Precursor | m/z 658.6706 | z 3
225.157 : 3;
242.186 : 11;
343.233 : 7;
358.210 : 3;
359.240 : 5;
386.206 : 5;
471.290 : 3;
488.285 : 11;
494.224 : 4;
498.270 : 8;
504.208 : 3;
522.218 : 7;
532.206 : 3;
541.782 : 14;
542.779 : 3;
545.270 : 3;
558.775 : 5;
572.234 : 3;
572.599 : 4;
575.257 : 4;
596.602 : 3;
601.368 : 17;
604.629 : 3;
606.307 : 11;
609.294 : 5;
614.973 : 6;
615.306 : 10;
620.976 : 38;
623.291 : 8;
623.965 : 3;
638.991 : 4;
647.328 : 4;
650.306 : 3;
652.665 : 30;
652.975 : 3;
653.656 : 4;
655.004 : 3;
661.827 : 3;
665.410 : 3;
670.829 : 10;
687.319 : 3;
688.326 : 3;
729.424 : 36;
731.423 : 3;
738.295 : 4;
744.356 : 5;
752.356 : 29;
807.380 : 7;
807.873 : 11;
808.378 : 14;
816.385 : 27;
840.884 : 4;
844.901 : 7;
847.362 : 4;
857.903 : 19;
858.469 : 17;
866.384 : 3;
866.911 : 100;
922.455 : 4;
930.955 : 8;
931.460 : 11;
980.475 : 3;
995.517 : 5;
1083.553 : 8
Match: LKTQYEESHEQIEALR, 0.50; IKTQYEESHEQIEALR, 0.50
The sequence fits with Ile and with Leu.
Observed mass: 1972.990 Da
What each peak is (first sequence): b2-NH3 at 225.157; b2 at 242.186; b3 at 343.233; int. KTQ at 358.210; y3 at 359.240; b4 at 471.290; y4 at 488.285; y8²⁺ at 498.270; int. TQYE at 522.218; y9²⁺ at 541.782; b9²⁺ at 558.775; y5 at 601.368; y10²⁺ at 606.307; y15³⁺ at 620.976; b10²⁺ at 623.291; p-H2O³⁺ at 652.665; y11-H2O²⁺ at 661.827; y11²⁺ at 670.829; b11²⁺ at 687.319; y6 at 729.424; y12²⁺ at 752.356; y13-H2O²⁺ at 807.380; y13-NH3²⁺ at 807.873; b13²⁺ at 808.378; y13²⁺ at 816.385; y14-H2O²⁺ at 857.903; y7 at 858.469; y14²⁺ at 866.911; y15-NH3²⁺ at 922.455; y15²⁺ at 930.955; y15²⁺ isotope at 931.460; y8 at 995.517

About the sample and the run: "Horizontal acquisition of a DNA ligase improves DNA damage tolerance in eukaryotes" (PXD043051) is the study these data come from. Sample: Adineta vaga. Sample details: material: whole animal soluble protein extract. Proteins were subjected to digestion with trypsin. What were the spectra measured on? timsTOF Pro.